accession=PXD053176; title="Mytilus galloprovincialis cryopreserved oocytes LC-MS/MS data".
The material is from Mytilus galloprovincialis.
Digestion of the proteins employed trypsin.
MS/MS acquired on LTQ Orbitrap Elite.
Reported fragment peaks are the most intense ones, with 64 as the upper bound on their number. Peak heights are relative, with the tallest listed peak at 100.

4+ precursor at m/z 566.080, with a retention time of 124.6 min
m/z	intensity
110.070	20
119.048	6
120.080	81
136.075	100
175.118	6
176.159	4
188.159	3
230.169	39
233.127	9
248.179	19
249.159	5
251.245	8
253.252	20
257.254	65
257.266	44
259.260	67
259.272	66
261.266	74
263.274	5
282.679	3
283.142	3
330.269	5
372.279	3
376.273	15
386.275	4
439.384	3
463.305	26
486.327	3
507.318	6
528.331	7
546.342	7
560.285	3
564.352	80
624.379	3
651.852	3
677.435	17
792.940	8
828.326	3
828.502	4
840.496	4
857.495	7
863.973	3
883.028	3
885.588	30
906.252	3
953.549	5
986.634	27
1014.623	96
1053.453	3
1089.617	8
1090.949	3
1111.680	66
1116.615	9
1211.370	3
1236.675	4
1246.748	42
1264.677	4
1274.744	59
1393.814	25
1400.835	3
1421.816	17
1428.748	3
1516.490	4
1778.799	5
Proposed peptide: [TMT6plex]-IK[TMT6plex]ANEPYFYITSK[TMT6plex]
Estimated probability: 99%
Formula: C99[13C]12H172N19[15N]3O27; Share of listed intensity explained: 58%; Taxon: Mytilus galloprovincialis; Observed mass: 2260.291 Da; Order not shown by the fragments: I1-A3
Marked peaks: imm. F (120.080) | imm. Y (136.075) | whole tag (230.169) | y3(2+) (282.679) | y1 (376.273) | b3(2+) (386.275) | y2 (463.305) | y3-18 (546.342) | y3 (564.352) | y4 (677.435) | b9(2+) (792.940) | y5 (840.496) | b4 (885.588) | a5 (986.634) | b5 (1014.623) | b6 (1111.680) | a7 (1246.748) | b7 (1274.744) | a8 (1393.814) | b8 (1421.816)